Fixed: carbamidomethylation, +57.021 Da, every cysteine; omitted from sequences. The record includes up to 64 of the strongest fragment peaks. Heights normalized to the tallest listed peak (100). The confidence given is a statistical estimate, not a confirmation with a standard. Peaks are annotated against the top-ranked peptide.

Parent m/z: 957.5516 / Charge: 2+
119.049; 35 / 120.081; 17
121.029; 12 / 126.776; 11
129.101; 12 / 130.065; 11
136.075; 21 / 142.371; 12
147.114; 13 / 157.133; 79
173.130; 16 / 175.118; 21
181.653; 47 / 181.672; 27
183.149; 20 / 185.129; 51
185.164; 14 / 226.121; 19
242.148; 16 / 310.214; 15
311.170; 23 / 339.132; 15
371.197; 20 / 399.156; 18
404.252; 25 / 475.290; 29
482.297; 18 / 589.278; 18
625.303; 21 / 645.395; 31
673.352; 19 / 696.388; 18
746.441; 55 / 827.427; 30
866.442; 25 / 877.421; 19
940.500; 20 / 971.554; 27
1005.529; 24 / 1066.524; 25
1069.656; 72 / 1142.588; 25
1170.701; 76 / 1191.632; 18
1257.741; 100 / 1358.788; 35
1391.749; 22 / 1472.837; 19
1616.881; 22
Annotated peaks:
129.101 y1-H2O
147.114 y1
157.133 a2
185.129 b2
242.148 int GLA
404.252 y4
475.290 y5
482.297 int PITGL
645.395 y7
746.441 y8
827.427 b9-H2O
940.500 b10-H2O
1069.656 y11
1170.701 y12
1257.741 y13
1358.788 y14
1472.837 y15
1616.881 y17
Proposed peptide: AILGSNTSTLPITGLATGVK
Assignment confidence: 99%
Close rivals: none
Chemical formula: C84H148N22O28; Explained intensity: 52%; Protein's organism: Mycobacterium tuberculosis; Neutral mass: 1913.089 Da; Order not shown by the fragments: A1-I2, G4-S5, L10-I12, G14-L15, T17-V19

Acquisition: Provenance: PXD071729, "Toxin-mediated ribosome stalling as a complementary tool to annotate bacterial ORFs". The sample was taken from Mycobacterium tuberculosis H37Rv. Proteolysis: trypsin. Mass spectrometer: Orbitrap Eclipse.